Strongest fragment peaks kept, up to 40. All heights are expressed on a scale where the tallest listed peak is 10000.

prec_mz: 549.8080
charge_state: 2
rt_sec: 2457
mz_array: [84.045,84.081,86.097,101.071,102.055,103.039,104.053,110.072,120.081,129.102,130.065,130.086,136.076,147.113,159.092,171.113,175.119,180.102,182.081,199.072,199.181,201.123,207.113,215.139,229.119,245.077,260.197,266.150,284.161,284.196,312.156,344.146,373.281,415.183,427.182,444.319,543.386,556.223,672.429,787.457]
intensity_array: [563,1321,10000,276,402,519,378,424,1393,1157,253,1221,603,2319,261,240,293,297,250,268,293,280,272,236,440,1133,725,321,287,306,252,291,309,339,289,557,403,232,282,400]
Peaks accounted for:
a1	84.045
Imm-K-NH3	84.081
Imm-L/I	86.097
Imm-Q	101.071
Imm-E	102.055
y1-H2O	129.102
y1-NH3	130.086
y1	147.113
int(VA)	171.113
b2	199.072
int(SI)	201.123
int(ID)	229.119
int(DE)	245.077
y2	260.197
a3	284.161
int(VAL)	284.196
b3	312.156
int(DEV)	344.146
y3	373.281
int(DEVA)	415.183
b4	427.182
y4	444.319
y5	543.386
b5	556.223
y6	672.429
y7	787.457
Possible identities:
  [Gln->pyro-Glu]-QSIDEVALIK - very strong, 99%
Molecular formula: C49H83N11O17 | Monoisotopic mass: 1097.5968 Da | Matched intensity: 81% | Bond coverage: 8 of 9 | Observed mass: 1097.601 Da | Order not fixed by the main ion series: Q1-S2

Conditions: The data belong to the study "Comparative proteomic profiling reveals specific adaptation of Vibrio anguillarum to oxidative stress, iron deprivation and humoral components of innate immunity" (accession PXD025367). Taxonomy: Vibrio anguillarum. The proteins underwent trypsin digestion. Instrument: Q Exactive, HCD.